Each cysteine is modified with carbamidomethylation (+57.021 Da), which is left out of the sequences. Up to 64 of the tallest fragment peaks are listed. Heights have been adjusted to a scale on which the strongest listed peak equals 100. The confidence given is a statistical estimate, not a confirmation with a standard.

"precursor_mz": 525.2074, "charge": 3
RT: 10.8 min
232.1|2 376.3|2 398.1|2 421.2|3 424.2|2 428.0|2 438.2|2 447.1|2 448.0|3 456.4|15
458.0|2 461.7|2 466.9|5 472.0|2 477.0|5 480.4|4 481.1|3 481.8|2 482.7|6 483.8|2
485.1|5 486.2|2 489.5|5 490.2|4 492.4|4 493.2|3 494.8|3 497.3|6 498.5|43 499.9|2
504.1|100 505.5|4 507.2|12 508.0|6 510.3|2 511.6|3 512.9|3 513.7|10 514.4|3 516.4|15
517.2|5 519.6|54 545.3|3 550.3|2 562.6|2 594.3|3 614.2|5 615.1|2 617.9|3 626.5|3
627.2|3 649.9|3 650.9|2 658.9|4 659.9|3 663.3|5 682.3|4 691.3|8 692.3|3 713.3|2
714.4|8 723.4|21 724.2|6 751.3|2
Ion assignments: y6++ 456.4, b4-H2O+ 516.4, y4+ 614.2, y4+ isotope 615.1, b5+ 663.3, y10++ 723.4
Proposed sequence: KEEM(ox)ECHEYM(ox)R
Conf.: very high, 99%
Modifications: oxidation on M4 and oxidation on M10 | Chemical formula: C62H96N18O24S3 | Precursor mass error: -0.2 ppm | Bonds covered: 3 of 10 | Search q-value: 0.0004

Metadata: Recorded for this sample: run type: standard; material: synthetic tryptic peptide pool. MS/MS on Orbitrap Fusion ETD, fragmentation by CID. The fragment scans are low resolution (about ±0.5 m/z). No biological sample was used; the peptides were synthesised.